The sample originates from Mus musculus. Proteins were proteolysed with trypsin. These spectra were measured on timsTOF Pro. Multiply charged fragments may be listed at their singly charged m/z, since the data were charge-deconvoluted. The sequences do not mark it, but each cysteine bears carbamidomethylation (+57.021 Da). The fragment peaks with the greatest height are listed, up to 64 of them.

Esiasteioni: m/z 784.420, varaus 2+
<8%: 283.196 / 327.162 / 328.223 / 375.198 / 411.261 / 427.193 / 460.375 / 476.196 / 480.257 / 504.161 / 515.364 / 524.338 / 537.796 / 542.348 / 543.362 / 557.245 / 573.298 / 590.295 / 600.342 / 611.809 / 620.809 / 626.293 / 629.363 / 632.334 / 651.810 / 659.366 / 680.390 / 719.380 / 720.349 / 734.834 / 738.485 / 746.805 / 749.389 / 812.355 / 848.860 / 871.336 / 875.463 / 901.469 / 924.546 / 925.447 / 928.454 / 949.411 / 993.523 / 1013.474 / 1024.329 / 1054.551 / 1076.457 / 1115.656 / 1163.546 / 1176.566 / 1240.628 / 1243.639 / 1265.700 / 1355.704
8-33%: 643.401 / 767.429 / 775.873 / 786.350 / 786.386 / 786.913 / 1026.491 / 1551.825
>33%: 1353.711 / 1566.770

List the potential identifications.
TILK(+86.04)TLDAM(+15.99)AFNK, high, 90%

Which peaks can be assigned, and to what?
{"b3": 328.223, "b4-H2O": 524.338, "b4": 542.348, "y10-H2O++": 611.809, "y10++": 620.809, "y5": 626.293, "b5": 643.401, "b6-H2O": 738.485, "y7": 812.355, "b8-H2O": 924.546, "y8": 925.447, "y9": 1026.491, "y10": 1240.628, "y11": 1353.711}

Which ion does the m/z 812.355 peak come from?
The identity of the m/z 812.355 peak is y7: the last 7 residues (DAMAFNK), charge 1+.

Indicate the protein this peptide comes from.
Beta-hexosaminidase subunit beta (Hexb, P20060), residues 197 to 209.